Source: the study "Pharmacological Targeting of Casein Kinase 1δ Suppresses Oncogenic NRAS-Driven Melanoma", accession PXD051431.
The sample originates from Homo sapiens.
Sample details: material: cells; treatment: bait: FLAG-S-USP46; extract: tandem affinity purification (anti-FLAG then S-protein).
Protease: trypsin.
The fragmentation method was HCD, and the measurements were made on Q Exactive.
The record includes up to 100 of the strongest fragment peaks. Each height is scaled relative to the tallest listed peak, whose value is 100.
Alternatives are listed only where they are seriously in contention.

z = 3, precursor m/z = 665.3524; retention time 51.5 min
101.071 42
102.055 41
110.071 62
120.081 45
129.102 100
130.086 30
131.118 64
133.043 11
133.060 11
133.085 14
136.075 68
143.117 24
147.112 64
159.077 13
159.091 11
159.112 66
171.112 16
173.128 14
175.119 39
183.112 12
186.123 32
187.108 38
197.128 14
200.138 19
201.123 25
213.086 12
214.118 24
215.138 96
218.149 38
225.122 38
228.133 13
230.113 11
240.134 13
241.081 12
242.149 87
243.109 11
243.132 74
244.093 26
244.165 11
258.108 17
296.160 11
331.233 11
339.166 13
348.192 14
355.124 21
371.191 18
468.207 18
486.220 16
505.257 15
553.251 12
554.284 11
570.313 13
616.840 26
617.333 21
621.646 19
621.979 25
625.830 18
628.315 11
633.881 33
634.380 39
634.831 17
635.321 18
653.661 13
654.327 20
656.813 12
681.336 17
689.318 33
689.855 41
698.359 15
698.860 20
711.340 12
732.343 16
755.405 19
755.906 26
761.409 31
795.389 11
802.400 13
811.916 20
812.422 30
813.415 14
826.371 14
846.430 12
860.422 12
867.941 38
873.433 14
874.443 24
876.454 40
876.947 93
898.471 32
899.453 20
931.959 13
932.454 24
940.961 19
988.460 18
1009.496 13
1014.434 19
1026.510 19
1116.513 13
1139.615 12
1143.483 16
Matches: {"LQENLQQ[+0.9840]LQHSTNQLAK": "likely, 80%", "LQENLQ[+0.9840]QLQHSTNQLAK": "long shot, 15%"}
Protein: Syntaxin-12 (STX12, Q86Y82); Location: 59-75; Neutral mass: 1993.035 Da
Peak labels for the first candidate: 147.112 y1; 218.149 y2; 331.233 y3; 761.409 y7; 898.471 y8; 1139.615 y10; 570.313 y10(2+); 634.831 y11(2+); 698.860 y12(2+); 755.405 y13(2+); 812.422 y14(2+); 876.947 y15(2+); 242.149 b2; 371.191 b3; 129.102 y1-18; 130.086 y1-17; 200.138 y2-18; 201.123 y2-17; 1009.496 y9-17; 505.257 y9-17(2+); 625.830 y11-18(2+); 689.855 y12-18(2+); 867.941 y15-18(2+); 932.454 y16-17(2+); 225.122 b2-17; 468.207 b4-17; 101.071 imm(Q); 102.055 imm(E); 110.071 imm(H); 755.906 y13(2+)+i